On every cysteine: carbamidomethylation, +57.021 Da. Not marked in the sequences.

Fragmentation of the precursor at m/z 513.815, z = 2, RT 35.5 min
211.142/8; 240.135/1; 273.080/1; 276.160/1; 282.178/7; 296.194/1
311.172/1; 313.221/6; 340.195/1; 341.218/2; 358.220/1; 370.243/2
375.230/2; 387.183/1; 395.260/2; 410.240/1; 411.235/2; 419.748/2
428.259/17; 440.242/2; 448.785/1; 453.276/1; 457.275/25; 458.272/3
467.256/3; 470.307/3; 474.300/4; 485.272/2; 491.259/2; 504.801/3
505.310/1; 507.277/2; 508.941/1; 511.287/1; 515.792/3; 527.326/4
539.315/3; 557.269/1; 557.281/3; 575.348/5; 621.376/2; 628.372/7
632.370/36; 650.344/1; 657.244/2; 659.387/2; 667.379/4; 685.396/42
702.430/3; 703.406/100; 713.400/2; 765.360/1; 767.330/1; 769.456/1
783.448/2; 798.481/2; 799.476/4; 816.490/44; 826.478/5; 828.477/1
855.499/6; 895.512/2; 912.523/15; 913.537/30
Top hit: IPIAGTVVTR
How sure: 99%
Modifications: none
Elemental formula: C46H83N13O13
Calculated monoisotopic mass: 1025.6233 Da
Cleavages seen: 7 of 9
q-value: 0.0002
Organism: Homo sapiens
Stretches of unproven order: V8-R10
Fragment assignments: 211.142 is b2; 282.178 is internal PIA; 375.230 is y3; 395.260 is b4; 457.275 is y9^2+; 474.300 is y4; 505.310 is precursor-17^2+; 539.315 is internal PIAGTV; 575.348 is y5; 632.370 is y6; 685.396 is y7-18; 703.406 is y7; 798.481 is y8-18; 816.490 is y8; 913.537 is y9

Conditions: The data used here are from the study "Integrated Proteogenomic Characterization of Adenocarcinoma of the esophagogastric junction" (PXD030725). Sample origin: Homo sapiens. Experimental condition: material: esophagogastric junction tissue. For digestion, trypsin was used. Instrument: autoflex.